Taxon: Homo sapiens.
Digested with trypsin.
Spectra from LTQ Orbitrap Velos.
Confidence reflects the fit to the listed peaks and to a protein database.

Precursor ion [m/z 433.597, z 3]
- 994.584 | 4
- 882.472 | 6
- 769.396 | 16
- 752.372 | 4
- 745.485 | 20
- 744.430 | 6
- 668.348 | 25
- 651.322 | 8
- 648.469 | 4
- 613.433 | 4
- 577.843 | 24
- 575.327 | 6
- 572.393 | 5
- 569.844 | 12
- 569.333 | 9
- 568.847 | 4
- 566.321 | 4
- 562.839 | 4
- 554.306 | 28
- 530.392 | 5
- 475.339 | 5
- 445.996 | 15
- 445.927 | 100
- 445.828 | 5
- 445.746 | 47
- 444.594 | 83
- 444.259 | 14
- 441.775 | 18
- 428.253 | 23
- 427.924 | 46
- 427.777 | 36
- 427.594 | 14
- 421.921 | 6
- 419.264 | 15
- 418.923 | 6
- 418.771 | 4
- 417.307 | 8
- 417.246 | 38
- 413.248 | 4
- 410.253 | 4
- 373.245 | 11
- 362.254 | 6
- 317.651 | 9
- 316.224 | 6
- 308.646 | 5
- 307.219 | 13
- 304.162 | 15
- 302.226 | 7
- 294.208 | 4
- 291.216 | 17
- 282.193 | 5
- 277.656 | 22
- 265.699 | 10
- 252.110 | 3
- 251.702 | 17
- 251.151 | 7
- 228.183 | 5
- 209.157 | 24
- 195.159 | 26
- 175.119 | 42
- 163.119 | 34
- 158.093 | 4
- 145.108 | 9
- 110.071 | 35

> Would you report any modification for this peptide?
Yes, an iTRAQ 4-plex tag on the N-terminus and an iTRAQ 4-plex tag on K1.

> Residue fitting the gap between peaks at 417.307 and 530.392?
The interval measures 113.085 and matches leucine or isoleucine (L/I), residue mass 113.084.

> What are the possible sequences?
[iTRAQ4plex]-K[iTRAQ4plex]ITNHLER
Confidence in the match: near certain, 99%

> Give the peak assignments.
ion	m/z
y1+	175.12
y2+	304.16
y3+	417.25
y4+	554.31
y4++	277.66
y5+	668.35
y6+	769.40
y7+	882.47
b1+	417.31
b1++	209.16
b2+	530.39
b2++	265.70
b3++	316.22
b4+	745.49
b4++	373.25
b5++	441.78
b7++	562.84
y1-NH3+	158.09
y5-NH3+	651.32
y6-NH3+	752.37
b3-H2O+	613.43
b3-H2O++	307.22
prec-H2O+++	427.59
prec-NH3+++	427.92
int(HL)	251.15
int(NH)	252.11
imm H	110.07
tag ion	145.11
prec-NH3+++ 13C	428.25

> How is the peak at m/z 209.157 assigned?
The peak at m/z 209.157 is b1++: the first residue (K), charge 2+.

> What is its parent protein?
CDK2-associated and cullin domain-containing protein 1 (CACUL1, Q86Y37), residues 186 to 193.